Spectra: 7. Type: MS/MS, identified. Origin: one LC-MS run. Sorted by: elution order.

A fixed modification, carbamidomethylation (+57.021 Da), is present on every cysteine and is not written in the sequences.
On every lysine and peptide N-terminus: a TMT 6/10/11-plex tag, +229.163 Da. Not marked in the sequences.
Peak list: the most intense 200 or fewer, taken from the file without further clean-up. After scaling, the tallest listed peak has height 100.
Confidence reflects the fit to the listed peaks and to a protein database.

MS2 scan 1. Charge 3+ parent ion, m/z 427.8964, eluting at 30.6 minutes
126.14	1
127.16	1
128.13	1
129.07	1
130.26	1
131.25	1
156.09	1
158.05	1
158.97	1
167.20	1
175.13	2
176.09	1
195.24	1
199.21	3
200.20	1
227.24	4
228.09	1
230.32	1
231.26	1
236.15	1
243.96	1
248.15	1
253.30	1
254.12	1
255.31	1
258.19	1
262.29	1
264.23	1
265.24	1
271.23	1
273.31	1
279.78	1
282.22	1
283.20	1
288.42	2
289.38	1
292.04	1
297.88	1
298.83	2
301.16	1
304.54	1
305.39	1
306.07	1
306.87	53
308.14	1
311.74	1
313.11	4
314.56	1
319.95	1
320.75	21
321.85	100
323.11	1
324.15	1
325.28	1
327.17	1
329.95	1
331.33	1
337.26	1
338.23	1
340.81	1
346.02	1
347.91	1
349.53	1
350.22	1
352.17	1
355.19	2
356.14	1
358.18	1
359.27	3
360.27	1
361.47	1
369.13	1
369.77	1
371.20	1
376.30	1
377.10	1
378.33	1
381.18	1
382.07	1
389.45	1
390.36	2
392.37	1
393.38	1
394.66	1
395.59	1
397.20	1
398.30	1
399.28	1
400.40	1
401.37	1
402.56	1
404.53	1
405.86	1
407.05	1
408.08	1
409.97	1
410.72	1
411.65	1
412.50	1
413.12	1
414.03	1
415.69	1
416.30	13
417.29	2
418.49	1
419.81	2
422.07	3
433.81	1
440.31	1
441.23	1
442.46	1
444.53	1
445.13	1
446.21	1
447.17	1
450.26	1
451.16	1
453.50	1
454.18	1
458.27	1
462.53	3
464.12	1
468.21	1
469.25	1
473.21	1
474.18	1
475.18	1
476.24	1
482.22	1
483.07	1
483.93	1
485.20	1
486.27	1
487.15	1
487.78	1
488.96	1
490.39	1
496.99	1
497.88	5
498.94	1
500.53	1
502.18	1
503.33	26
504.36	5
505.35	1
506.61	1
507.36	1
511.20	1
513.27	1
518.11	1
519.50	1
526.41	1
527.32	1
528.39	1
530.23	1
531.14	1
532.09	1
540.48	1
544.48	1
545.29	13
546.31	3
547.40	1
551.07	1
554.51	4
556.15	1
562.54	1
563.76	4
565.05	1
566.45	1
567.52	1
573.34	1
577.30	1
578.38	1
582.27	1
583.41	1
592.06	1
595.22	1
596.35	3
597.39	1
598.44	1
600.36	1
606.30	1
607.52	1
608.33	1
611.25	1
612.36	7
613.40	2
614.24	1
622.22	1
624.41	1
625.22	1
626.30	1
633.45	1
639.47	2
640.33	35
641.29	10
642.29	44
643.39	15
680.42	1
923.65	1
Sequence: ESGHPEQIR, probability 0.99
Modified residues: only the fixed ones | Formula: C51[13C]4H89N16[15N]O18 | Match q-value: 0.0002 | Organism: Paratrimastix pyriformis
Peak labels: {"321.85": "y5++", "642.29": "y5", "640.33": "b4", "503.33": "b3", "320.75": "b4++", "643.39": "y5 M+1", "545.29": "y4", "416.30": "y3", "641.29": "b4 M+1", "497.88": "b7++", "504.36": "b3 M+1", "554.51": "b8++", "462.53": "y8++", "546.31": "y4 M+1", "422.07": "prec-H2O+++", "359.27": "b1", "417.29": "y3 M+1", "175.13": "y1", "360.27": "b1 M+1"}

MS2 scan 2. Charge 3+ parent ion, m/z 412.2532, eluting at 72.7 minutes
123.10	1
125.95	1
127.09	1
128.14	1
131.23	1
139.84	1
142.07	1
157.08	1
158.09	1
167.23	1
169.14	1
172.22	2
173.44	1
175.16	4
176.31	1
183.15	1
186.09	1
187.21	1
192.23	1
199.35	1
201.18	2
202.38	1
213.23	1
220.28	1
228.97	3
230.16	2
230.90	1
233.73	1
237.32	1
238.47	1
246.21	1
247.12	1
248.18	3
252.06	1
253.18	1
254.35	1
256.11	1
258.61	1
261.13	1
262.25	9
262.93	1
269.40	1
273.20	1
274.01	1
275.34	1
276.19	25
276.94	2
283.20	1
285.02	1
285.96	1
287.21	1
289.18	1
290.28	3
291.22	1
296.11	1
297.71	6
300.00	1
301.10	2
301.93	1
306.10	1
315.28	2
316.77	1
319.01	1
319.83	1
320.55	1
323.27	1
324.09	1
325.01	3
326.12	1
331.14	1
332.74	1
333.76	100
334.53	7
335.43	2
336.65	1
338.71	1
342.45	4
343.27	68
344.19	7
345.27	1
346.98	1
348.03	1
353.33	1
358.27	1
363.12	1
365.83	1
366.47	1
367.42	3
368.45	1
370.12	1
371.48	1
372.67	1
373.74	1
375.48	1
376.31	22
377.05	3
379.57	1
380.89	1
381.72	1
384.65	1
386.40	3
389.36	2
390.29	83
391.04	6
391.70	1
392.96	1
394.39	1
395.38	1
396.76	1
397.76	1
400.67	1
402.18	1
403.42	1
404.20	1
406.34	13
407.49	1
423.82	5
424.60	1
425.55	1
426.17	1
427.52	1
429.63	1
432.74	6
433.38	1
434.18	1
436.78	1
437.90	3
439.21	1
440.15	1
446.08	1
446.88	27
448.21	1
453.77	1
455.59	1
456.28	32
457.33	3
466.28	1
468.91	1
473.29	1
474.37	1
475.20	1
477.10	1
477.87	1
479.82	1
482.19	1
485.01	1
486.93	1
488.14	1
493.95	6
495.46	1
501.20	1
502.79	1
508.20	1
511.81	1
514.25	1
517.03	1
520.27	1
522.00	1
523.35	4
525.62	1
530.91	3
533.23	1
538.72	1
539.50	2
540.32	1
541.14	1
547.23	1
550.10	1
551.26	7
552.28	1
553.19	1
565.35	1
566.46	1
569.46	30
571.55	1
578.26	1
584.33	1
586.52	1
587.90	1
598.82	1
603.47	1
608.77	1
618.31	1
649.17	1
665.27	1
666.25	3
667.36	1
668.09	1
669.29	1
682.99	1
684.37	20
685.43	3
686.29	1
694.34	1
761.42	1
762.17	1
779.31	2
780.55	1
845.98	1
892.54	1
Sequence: IAHDLLPAR, probability 0.99
Modified residues: only the fixed ones | Formula: C53[13C]4H96N15[15N]O14 | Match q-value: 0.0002 | Organism: Paratrimastix pyriformis
Peak labels: {"333.76": "b4++", "390.29": "b5++", "343.27": "b1 or y3", "456.28": "y4", "569.46": "y5", "446.88": "y8++ or b6++", "276.19": "b3++", "684.37": "y6", "406.34": "prec-H2O+++", "551.26": "b3", "175.16": "y1", "523.35": "a3", "457.33": "y4 M+1", "685.43": "y6 M+1", "530.91": "b8++", "315.28": "a1", "552.28": "b3 M+1"}

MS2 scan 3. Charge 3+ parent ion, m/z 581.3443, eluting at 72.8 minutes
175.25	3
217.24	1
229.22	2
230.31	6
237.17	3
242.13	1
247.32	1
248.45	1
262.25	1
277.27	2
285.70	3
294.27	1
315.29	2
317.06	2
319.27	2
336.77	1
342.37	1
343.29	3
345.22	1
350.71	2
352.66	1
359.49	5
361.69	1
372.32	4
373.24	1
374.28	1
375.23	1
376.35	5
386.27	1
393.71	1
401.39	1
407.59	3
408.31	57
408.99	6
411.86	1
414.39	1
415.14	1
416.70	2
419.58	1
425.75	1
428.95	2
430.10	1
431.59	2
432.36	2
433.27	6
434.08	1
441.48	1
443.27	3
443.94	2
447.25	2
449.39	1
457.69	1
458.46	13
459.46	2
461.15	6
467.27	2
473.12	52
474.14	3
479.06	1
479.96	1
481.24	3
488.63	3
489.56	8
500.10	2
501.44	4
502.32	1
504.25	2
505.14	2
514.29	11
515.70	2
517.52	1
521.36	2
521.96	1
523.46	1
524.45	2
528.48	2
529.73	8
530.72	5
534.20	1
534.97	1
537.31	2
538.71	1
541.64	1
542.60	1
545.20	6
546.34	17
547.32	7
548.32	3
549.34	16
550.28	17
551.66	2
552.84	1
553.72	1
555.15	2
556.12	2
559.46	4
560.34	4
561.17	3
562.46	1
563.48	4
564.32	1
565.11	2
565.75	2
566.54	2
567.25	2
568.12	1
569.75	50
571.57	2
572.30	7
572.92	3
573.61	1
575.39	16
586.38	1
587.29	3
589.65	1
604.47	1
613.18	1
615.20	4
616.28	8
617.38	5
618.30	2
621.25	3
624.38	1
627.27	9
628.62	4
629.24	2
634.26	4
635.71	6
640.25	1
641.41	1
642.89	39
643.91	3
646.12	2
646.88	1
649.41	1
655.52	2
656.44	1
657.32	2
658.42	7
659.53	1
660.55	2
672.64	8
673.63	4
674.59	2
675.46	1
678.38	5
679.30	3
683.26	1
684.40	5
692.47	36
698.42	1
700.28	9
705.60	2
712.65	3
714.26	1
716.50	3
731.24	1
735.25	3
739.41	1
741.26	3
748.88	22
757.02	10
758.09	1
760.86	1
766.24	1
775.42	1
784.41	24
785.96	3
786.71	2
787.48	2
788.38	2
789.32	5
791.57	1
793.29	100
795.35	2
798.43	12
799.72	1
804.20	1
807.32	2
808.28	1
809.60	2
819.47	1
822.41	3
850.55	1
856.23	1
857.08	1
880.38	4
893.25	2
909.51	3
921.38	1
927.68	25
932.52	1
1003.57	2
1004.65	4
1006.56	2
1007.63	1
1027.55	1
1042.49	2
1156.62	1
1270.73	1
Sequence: LKDEGGPEVIAR, probability 0.99
Modified residues: only the fixed ones | Formula: C71[13C]8H134N18[15N]2O23 | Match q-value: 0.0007 | Organism: Paratrimastix pyriformis
Peak labels: {"408.31": "b3++", "473.12": "b4++", "569.75": "b7-H2O++ or b7-NH3++", "642.89": "b8++", "692.47": "b9++", "927.68": "y9 or b4-NH3", "784.41": "b11++", "748.88": "b10++", "575.39": "prec-H2O+++", "458.46": "y4", "798.43": "y8", "700.28": "y11++ or b2", "529.73": "b6++", "672.64": "a2", "684.40": "y6", "175.25": "y1", "343.29": "b1", "587.29": "y5", "459.46": "y4 M+1"}

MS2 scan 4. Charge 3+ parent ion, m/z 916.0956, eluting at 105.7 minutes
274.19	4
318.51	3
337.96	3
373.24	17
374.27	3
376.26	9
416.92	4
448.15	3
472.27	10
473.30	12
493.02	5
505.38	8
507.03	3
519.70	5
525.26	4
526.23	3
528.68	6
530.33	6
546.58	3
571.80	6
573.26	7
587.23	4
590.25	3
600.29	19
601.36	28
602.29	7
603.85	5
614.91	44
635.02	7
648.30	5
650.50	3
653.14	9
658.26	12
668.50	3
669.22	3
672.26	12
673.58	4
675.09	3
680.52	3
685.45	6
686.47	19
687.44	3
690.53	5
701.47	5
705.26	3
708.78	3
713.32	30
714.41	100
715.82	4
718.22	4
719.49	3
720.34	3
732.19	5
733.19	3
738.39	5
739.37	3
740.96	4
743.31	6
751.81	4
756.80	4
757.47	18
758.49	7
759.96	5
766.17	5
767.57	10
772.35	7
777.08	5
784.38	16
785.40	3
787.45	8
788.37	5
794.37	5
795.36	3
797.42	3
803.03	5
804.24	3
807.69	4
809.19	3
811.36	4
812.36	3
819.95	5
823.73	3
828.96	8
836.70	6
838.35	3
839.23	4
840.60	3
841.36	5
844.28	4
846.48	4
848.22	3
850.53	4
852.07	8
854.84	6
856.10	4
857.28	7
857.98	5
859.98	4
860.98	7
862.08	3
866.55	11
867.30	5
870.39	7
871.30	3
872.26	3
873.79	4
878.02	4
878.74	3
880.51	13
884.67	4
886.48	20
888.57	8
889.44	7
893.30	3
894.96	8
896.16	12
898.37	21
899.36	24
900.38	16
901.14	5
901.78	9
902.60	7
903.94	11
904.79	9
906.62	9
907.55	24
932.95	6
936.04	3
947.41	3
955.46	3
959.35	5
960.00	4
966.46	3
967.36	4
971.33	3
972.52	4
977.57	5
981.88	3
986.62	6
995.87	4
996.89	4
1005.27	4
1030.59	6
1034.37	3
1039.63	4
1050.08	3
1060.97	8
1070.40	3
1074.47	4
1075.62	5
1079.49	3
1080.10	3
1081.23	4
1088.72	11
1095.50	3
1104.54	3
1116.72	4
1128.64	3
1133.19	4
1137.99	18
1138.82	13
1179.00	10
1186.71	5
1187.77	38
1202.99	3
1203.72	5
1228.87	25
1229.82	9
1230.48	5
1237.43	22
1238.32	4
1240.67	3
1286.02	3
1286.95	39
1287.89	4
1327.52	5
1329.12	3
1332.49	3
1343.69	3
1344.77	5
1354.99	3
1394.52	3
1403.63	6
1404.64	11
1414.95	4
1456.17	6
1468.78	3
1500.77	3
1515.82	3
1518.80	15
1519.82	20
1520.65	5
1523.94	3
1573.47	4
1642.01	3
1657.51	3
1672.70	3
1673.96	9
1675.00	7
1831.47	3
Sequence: DGGAGAEDGDEEADPTLCGEVVVVR, probability 0.99
Modified residues: only the fixed ones | Formula: C109[13C]4H181N30[15N]O46S | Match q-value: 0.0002 | Organism: Paratrimastix pyriformis
Peak labels: {"614.91": "y11++", "1286.95": "b24++", "1187.77": "b22++", "1228.87": "y11", "1237.43": "b23++", "1137.99": "b21++", "757.47": "y7", "373.24": "y3", "1518.80": "b14", "672.26": "y12++", "658.26": "b6 or b12-H2O++", "1088.72": "b20++", "472.27": "y4", "1229.82": "y11 M+1", "906.62": "b17-H2O++", "787.45": "b7", "758.49": "y7 M+1", "530.33": "b4", "1030.59": "y9", "1403.63": "b13", "1203.72": "b11", "1074.47": "b10", "274.19": "y2", "1414.95": "y13", "1343.69": "y12"}

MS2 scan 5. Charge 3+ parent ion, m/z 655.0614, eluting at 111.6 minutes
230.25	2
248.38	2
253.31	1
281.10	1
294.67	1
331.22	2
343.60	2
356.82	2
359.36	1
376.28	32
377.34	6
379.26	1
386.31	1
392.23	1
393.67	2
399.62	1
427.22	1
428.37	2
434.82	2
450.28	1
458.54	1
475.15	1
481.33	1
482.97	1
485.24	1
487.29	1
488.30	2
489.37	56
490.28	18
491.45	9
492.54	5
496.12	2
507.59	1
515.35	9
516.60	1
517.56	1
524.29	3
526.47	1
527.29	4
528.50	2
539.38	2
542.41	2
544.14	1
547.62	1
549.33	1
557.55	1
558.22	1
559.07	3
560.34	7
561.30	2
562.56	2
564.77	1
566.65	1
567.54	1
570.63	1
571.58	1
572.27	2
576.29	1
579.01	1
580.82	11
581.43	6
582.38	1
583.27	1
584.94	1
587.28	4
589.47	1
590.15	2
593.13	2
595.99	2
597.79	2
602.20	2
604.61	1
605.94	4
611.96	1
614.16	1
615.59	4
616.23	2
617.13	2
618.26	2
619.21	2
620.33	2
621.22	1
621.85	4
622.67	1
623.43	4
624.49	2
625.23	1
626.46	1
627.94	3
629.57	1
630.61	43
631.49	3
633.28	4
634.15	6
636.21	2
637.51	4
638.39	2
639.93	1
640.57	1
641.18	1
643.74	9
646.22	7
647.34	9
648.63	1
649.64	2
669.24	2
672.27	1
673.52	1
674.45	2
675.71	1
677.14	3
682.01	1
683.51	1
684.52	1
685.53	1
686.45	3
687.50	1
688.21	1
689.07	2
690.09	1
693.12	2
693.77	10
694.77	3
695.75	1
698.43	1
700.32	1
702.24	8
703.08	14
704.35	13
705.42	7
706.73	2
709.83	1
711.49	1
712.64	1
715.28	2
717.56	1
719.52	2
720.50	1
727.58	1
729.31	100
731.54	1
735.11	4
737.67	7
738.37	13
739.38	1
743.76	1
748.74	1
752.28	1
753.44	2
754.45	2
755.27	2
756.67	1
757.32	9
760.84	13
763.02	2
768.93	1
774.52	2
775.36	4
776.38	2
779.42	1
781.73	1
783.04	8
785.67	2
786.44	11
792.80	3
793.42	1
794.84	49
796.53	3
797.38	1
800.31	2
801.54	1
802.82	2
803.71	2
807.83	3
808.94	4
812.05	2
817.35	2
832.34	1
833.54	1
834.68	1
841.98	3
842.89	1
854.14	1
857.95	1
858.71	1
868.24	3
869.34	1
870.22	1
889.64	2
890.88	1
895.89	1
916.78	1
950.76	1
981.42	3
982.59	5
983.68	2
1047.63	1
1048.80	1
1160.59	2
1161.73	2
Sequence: VVM[Oxidation]VTGGTGLVGSAIK, probability 0.99
Modified residues: oxidation on M3 | Formula: C81[13C]8H157N19[15N]2O25S | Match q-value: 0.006 | Organism: Paratrimastix pyriformis
Peak labels: {"729.31": "b14-H2O++", "489.37": "y2", "794.84": "b15++", "630.61": "b11++", "376.28": "y1", "490.28": "y2 M+1", "738.37": "b14++", "704.35": "y5", "580.82": "b10++", "786.44": "y6-NH3", "693.77": "b13-H2O++ or b13-NH3++", "757.32": "b5-H2O", "647.34": "y4", "515.35": "b9-H2O++", "702.24": "b13++", "560.34": "y3", "705.42": "y5 M+1", "377.34": "y1 M+1", "775.36": "b5", "561.30": "y3 M+1", "1160.59": "b10", "776.38": "b5 M+1", "1161.73": "b10 M+1"}

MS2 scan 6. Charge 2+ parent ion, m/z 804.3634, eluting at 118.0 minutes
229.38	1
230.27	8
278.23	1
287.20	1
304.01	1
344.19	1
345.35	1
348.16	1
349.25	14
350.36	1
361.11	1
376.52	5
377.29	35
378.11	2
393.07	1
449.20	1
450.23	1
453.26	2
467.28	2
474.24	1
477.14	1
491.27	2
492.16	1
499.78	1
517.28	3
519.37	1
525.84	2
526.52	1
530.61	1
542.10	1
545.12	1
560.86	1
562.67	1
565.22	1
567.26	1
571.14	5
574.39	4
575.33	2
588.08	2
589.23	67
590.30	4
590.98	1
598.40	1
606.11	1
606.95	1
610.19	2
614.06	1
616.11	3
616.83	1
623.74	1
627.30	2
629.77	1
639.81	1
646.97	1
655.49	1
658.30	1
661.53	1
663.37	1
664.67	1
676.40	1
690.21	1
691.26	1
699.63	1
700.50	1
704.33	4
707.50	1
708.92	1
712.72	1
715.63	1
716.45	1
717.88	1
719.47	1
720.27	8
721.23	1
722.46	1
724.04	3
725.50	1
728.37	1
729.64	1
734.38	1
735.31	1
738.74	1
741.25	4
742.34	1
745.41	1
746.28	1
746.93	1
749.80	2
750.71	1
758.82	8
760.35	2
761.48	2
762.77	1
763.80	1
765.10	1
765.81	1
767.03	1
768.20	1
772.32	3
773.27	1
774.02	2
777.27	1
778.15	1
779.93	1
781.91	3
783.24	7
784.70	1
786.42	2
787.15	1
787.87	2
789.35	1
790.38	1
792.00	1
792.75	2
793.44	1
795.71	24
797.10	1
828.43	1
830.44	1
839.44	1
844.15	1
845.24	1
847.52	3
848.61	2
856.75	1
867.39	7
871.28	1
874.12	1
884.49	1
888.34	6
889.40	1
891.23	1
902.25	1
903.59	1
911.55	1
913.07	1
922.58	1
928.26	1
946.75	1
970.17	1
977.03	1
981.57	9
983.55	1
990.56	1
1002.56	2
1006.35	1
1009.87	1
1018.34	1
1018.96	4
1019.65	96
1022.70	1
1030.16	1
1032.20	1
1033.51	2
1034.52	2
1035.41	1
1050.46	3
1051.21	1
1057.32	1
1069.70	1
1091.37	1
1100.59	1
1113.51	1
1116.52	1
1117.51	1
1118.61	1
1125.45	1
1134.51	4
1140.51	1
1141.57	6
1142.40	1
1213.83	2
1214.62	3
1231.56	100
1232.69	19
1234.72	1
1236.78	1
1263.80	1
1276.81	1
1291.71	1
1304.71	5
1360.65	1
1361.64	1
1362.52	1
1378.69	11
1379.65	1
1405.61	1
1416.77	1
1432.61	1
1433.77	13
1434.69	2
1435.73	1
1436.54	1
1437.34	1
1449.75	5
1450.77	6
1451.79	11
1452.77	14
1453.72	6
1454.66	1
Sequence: FPDMFNCYER, probability 0.99
Modified residues: only the fixed ones | Formula: C69[13C]4H103N16[15N]O20S2 | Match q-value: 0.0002 | Organism: Paratrimastix pyriformis
Peak labels: {"1231.56": "y9", "1019.65": "y7", "589.23": "b3", "377.29": "b1", "795.71": "prec-H2O++", "1232.69": "y9 M+1", "349.25": "a1", "1433.77": "b9", "981.57": "b6", "720.27": "b4", "867.39": "b5", "1141.57": "b7", "888.34": "y6", "1304.71": "b8", "1134.51": "y8", "590.30": "b3 M+1", "741.25": "y5", "1214.62": "y9-NH3", "1002.56": "y7-NH3", "378.11": "b1 M+1", "1434.69": "b9 M+1", "721.23": "b4 M+1", "742.34": "y5 M+1", "889.40": "y6 M+1", "1142.40": "b7 M+1"}

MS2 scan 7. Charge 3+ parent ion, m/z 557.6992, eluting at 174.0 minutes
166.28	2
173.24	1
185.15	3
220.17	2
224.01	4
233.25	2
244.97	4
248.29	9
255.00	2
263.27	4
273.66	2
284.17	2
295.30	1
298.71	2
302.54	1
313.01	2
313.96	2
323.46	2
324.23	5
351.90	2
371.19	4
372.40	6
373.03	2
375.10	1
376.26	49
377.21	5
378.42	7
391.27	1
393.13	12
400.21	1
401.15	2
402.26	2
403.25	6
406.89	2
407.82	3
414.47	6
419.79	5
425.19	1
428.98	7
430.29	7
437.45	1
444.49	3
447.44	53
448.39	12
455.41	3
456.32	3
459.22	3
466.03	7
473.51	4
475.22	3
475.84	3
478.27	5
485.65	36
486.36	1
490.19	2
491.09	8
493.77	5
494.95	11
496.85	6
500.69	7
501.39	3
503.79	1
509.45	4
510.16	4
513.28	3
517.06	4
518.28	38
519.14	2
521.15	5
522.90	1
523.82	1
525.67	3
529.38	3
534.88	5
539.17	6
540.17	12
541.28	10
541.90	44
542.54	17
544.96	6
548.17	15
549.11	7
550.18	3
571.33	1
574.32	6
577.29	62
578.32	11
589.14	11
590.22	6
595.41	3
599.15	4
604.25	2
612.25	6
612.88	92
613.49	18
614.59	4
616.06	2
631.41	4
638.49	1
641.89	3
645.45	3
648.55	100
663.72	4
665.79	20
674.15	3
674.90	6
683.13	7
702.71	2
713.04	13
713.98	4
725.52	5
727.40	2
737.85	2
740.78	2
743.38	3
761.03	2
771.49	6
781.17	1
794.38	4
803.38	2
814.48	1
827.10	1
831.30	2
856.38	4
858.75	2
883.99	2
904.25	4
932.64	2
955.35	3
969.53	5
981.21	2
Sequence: DLLATLILAAAK, probability 0.99
Modified residues: only the fixed ones | Formula: C72[13C]8H141N15[15N]2O20 | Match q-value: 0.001 | Organism: Paratrimastix pyriformis
Peak labels: {"648.55": "b11++", "612.88": "b10++", "577.29": "b9++", "447.44": "y2", "376.26": "y1", "541.90": "b8++", "518.28": "y3", "485.65": "b7++", "448.39": "y2 M+1", "589.14": "y4", "969.53": "b7", "377.21": "y1 M+1", "743.38": "b5", "519.14": "y3 M+1"}

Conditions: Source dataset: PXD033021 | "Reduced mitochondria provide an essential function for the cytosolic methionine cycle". This one is from Paratrimastix pyriformis. Conditions of this sample: material: cells; tmt channels: differential centrifugation subcellular fractions (LOPIT). Proteolysis: trypsin. Fragmentation: CID; instrument: Orbitrap Fusion. The fragment scans are low resolution (about ±0.5 m/z).